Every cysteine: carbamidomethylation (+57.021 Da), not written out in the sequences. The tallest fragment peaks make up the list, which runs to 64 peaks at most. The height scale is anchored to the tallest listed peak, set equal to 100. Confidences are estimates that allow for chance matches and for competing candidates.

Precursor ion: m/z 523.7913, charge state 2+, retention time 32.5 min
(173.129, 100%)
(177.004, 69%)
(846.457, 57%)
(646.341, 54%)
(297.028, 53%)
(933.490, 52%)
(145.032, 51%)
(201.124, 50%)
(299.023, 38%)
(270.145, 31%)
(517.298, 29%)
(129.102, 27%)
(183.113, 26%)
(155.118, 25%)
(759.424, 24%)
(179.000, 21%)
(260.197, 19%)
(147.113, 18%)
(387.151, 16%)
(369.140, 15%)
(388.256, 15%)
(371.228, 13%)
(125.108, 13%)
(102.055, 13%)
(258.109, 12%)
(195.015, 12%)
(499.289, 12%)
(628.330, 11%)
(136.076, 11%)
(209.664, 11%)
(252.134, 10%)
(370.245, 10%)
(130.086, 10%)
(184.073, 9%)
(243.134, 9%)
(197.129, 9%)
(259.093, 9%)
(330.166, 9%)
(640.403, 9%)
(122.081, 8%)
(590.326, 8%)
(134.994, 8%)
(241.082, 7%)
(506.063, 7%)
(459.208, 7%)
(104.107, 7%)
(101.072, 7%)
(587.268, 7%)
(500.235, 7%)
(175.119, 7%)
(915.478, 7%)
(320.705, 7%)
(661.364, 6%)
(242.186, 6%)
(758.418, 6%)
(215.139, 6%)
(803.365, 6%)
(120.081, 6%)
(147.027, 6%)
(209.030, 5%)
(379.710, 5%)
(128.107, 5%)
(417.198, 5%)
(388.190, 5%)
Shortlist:
#1 LSSLEEQLK | very high
Formula: C45H79N11O17 | Theoretical neutral mass: 1045.5655 Da | Matched intensity: 61% | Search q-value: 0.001 | Observed mass: 1045.568 Da
Ion assignments: 101.072 -> Imm-Q | 102.055 -> Imm-E | 129.102 -> y1-18 | 130.086 -> y1-17 | 147.113 -> y1 | 173.129 -> a2 | 183.113 -> b2-18 | 201.124 -> b2 | 215.139 -> int LE-28 | 241.082 -> int EE-18 | 242.186 -> y2-18 | 243.134 -> int LE | 258.109 -> int EQ | 259.093 -> int EE | 260.197 -> y2 | 270.145 -> b3-18 | 330.166 -> int SLE | 369.140 -> int EEQ-18 | 370.245 -> y3-18 | 371.228 -> y3-17 | 387.151 -> int EEQ | 388.256 -> y3 | 417.198 -> int SSLE | 459.208 -> int SLEE | 499.289 -> y4-18 | 500.235 -> int LEEQ | 517.298 -> y4 | 628.330 -> y5-18 | 646.341 -> y5 | 759.424 -> y6 | 846.457 -> y7 | 915.478 -> y8-18 | 933.490 -> y8

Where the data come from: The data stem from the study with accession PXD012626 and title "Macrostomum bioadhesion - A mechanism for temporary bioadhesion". Sample origin: Macrostomum lignano. The study identifies the proteins behind temporary adhesion in the flatworm Macrostomum lignano. Adhesive footprints from intact and tail-amputated worms, deglycosylated tail tissue, and lectin PNA pull-downs with blocked-lectin controls were analysed by LC-MS/MS after digestion with different proteases. Conditions of this sample: strain: DV1. Proteins were digested with trypsin. The spectra come from Q Exactive, and fragmentation was by HCD.